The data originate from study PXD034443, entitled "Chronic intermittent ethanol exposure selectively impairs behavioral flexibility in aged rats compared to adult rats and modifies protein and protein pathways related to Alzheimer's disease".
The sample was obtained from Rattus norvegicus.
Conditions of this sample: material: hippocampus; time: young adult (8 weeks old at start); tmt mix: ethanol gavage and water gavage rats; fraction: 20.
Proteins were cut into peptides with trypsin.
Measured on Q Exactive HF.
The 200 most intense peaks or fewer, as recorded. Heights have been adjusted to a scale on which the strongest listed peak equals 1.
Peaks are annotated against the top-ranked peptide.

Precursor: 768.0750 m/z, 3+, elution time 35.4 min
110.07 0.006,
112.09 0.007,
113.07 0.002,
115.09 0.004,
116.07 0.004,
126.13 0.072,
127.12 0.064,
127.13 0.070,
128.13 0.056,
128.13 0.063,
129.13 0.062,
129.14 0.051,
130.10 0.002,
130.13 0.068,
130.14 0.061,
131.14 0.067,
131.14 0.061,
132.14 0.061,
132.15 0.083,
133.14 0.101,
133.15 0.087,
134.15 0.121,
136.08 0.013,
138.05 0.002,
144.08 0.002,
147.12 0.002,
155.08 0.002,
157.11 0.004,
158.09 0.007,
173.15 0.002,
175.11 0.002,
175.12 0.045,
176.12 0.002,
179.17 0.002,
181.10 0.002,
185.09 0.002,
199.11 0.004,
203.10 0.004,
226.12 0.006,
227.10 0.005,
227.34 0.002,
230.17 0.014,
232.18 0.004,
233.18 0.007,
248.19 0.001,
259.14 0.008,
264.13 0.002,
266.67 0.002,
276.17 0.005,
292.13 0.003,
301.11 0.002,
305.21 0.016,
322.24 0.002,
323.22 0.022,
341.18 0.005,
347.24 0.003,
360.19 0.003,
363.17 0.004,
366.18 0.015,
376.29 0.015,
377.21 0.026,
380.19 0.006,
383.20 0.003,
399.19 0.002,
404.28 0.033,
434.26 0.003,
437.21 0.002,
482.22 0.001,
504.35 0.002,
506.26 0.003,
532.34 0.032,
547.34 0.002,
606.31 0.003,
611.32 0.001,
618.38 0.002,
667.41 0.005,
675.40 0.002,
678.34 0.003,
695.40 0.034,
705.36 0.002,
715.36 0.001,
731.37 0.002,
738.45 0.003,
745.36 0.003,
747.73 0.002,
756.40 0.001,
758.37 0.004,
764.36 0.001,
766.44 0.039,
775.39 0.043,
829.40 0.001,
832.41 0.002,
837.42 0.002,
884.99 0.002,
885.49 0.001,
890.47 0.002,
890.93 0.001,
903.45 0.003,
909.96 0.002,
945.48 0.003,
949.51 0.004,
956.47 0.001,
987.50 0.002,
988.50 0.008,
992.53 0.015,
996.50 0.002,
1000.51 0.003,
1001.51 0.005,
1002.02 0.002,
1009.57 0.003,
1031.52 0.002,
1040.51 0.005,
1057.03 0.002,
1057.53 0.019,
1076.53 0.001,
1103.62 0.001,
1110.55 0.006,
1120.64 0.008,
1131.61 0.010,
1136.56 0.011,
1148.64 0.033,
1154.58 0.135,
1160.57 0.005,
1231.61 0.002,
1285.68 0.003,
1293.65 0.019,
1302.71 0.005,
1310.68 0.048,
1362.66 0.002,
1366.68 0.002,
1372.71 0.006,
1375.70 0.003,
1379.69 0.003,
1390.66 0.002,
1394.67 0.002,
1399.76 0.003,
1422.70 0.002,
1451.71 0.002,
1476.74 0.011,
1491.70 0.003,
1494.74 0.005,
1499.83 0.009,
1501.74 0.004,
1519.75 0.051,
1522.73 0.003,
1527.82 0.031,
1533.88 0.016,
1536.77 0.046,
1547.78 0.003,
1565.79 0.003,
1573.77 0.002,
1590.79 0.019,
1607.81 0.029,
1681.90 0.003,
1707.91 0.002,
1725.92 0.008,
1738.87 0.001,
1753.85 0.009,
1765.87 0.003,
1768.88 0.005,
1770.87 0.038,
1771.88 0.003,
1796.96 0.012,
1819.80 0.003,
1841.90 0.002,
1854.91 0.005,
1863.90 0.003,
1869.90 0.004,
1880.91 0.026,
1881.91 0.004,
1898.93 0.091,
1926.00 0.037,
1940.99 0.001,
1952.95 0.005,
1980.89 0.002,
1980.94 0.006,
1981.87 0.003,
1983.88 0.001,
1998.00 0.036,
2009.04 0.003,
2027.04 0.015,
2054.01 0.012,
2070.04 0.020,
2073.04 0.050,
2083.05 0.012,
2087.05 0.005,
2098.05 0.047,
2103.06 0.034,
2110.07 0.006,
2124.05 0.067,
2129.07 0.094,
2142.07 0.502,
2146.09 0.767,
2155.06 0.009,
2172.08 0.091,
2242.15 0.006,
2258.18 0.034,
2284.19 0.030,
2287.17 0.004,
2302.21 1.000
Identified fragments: 112.09: imm. R-NH3; 126.13: reporter ion; 127.12: reporter ion; 127.13: reporter ion; 128.13: reporter ion; 128.13: reporter ion; 129.13: reporter ion; 129.14: reporter ion; 130.13: reporter ion; 130.14: reporter ion; 131.14: reporter ion; 131.14: reporter ion; 132.14: reporter ion; 132.15: reporter ion; 133.14: reporter ion; 133.15: reporter ion; 134.15: reporter ion; 136.08: imm. Y; 157.11: y1-H2O; 158.09: y1-NH3; 175.12: y1; 176.12: y1 isotope; 259.14: y2-NH3; 276.17: y2; 305.21: whole tag; 360.19: y3-NH3; 363.17: internal QYA; 376.29: a1; 377.21: y3; 380.19: internal PGPQ; 383.20: internal PER; 399.19: internal PTAE; 404.28: b1; 504.35: a2; 506.26: y4; 532.34: b2; 667.41: a3; 678.34: y6; 695.40: b3; 738.45: a4; 758.37: y7-NH3; 766.44: b4; 775.39: y7; 890.47: b14-NH3²⁺; 903.45: y8; 992.53: b6; 1000.51: y9; 1040.51: y10-NH3; 1057.53: y10; 1120.64: a7; 1131.61: b7-NH3; 1148.64: b7; 1154.58: y11; 1285.68: b9-NH3; 1293.65: y12-NH3; 1302.71: b9; 1310.68: y12; 1399.76: b10; 1422.70: y13-NH3; 1499.83: a11; 1519.75: y14-NH3; 1527.82: b11; 1536.77: y14; 1590.79: y15-NH3; 1607.81: y15; 1707.91: b13-H2O; 1725.92: b13; 1753.85: y16-NH3; 1770.87: y16; 1771.88: y16 isotope; 1796.96: b14; 1880.91: y17-H2O; 1881.91: y17-H2O isotope; 1898.93: y17; 1926.00: b15; 2009.04: b16-H2O; 2027.04: b16; 2110.07: b17-H2O; 2302.21: prec
Proposed peptide: [TMTpro]-VQYAPERPGPQPTAETTR
Chance of being right: 99%
PTMs: a TMTpro tag on the N-terminus | Theoretical neutral mass: 2301.2038 Da | Precursor mass error: -0.3 ppm | Intensity explained: 60% | Bonds covered: 16 of 17 | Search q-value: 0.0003 | Species: Rattus norvegicus | Measured neutral mass: 2301.203 Da | Order not shown by the fragments: P5-E6